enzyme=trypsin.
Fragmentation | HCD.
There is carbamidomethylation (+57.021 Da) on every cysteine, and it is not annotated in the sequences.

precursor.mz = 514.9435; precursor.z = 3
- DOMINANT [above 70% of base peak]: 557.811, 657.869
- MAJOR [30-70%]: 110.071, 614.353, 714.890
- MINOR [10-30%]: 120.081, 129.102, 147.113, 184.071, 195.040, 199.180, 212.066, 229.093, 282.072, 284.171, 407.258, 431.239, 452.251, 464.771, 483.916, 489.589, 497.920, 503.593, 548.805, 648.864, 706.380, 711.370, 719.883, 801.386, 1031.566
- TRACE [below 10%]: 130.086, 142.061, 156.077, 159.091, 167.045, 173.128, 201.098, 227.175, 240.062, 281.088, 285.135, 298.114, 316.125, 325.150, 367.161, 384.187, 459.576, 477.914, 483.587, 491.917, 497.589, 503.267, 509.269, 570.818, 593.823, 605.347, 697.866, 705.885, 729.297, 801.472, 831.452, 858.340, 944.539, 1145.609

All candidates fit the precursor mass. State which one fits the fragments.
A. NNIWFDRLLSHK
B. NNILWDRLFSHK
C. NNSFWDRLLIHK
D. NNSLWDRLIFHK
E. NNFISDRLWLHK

D

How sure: 0.99
Peak assignments: 110.07 -> immonium H; 120.08 -> immonium F; 129.10 -> y1-H2O; 130.09 -> y1-NH3; 147.11 -> y1; 159.09 -> immonium W; 199.18 -> int LI-CO; 201.10 -> a2; 212.07 -> b2-NH3; 227.18 -> int LI; 229.09 -> b2; 284.17 -> y2; 285.14 -> int FH; 298.11 -> b3-H2O; 316.13 -> b3; 407.26 -> y6++; 431.24 -> y3; 464.77 -> y7++; 509.27 -> precursor-NH3+++; 548.81 -> y8-H2O++; 557.81 -> y8++; 605.35 -> y9-H2O++; 614.35 -> y9++; 648.86 -> y10-H2O++; 657.87 -> y10++; 705.89 -> y11-H2O++; 706.38 -> y11-NH3++; 714.89 -> y11++